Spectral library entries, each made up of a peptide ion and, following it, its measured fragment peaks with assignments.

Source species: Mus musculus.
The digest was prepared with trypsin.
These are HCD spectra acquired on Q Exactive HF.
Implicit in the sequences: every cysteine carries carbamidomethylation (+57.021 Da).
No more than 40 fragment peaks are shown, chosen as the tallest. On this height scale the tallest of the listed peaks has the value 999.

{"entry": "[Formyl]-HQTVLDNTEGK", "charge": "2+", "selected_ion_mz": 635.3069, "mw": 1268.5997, "data": [[147.113, 266, "y1"], [155.093, 100], [166.061, 906, "b1"], [183.088, 306], [186.124, 201, "y2-H2O"], [204.134, 990, "y2"], [248.113, 104], [266.125, 594, "a2"], [276.110, 294, "b2-H2O"], [294.119, 928, "b2"], [315.168, 226, "y3-H2O"], [333.177, 266, "y3"], [377.157, 598, "b3-H2O"], [395.167, 468, "b3"], [434.225, 222, "y4"], [476.225, 421, "b4-H2O"], [494.236, 270, "b4"], [543.776, 100, "y10-H2O^2+"], [548.267, 395, "y5"], [589.310, 103, "b5-H2O"], [591.324, 102], [603.792, 199], [607.323, 123, "b5"], [617.298, 267], [617.792, 240], [621.308, 265], [626.302, 848, "precursor-H2O^2+"], [627.292, 175], [663.294, 452, "y6"], [704.339, 140, "b6-H2O"], [722.350, 139, "b6"], [776.378, 761, "y7"], [875.447, 540, "y8"], [919.414, 130], [958.480, 115, "y9-H2O"], [976.495, 999, "y9"], [1048.461, 116, "b9-H2O"], [1087.527, 229, "y10-NH3"], [1104.555, 176, "y10"], [1105.539, 151]]}
Confidence: 90%

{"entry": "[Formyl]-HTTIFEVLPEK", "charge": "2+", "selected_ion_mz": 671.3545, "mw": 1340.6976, "data": [[147.113, 209, "y1"], [166.061, 292, "b1"], [199.107, 114, "internal PE-CO"], [201.123, 196, "internal EV-CO"], [221.103, 74], [227.102, 186, "internal PE"], [229.118, 92, "internal EV"], [239.114, 128, "a2"], [249.098, 65, "b2-H2O"], [258.145, 67, "y2-H2O"], [267.108, 220, "b2"], [276.155, 106, "y2"], [332.135, 110], [350.146, 304, "b3-H2O"], [355.197, 59, "y3-H2O"], [357.177, 124], [368.156, 157, "b3"], [373.208, 999, "y3"], [376.186, 68, "internal FEV"], [463.229, 194, "b4-H2O"], [481.241, 117, "b4"], [486.292, 158, "y4"], [628.307, 70, "b5"], [648.357, 60], [662.352, 221, "precursor-H2O^2+"], [714.404, 60, "y6"], [739.340, 118, "b6-H2O"], [757.351, 245, "b6"], [760.363, 126], [826.409, 57], [838.409, 154, "b7-H2O"], [856.419, 159, "b7"], [861.471, 215, "y7"], [873.445, 187], [883.565, 68], [951.493, 106, "b8-H2O"], [974.556, 106, "y8"], [986.530, 124], [1075.602, 143, "y9"], [1176.649, 80, "y10"]]}
Confidence: 90%